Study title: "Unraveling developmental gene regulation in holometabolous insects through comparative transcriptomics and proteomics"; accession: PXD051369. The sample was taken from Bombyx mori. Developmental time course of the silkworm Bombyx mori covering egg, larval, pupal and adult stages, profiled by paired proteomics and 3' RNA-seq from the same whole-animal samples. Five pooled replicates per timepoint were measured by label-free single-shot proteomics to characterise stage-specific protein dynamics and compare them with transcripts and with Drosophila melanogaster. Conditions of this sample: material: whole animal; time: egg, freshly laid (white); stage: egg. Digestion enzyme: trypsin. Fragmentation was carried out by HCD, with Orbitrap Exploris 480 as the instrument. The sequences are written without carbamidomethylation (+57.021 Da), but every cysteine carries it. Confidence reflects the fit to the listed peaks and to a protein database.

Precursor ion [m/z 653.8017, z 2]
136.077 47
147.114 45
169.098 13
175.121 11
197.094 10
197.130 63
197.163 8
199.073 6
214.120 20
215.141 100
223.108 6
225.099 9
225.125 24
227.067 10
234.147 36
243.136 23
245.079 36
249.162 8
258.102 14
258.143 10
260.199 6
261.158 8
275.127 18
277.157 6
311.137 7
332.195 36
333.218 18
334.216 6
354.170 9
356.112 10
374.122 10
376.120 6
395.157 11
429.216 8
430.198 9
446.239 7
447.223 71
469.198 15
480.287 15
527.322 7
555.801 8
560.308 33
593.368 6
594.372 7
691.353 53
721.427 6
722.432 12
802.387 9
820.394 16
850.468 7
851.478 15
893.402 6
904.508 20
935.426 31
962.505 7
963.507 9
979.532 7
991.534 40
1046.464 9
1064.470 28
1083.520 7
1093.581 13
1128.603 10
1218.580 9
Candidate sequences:
1) ELEDEMLN[Deamidated]GQK (99%)
Elemental formula: C53H87N13O23S
Theoretical neutral mass: 1305.5758 Da
Share of listed intensity explained: 51%
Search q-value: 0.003
Stretches of unproven order: E1-L2, G9-Q10
Identified fragments:
| m/z | ion |
|---|---|
| 215.141 | a2 |
| 447.223 | y4 |
| 691.353 | y6 |
| 147.114 | y1 |
| 332.195 | y3 |
| 245.079 | int(ED) |
| 560.308 | y5 |
| 935.426 | y8 |
| 1064.470 | y9 |
| 225.125 | b2-18 |
| 243.136 | b2 |
| 820.394 | y7 |
| 469.198 | b4-18 |
| 356.112 | int(EDE-18) |
| 374.122 | int(EDE) |
| 227.067 | int(ED-18) |
| 354.170 | b3-18 |
| 430.198 | y4-17 |
| 802.387 | y7-18 |
| 1046.464 | y9-18 |
| 376.120 | int(DEM) |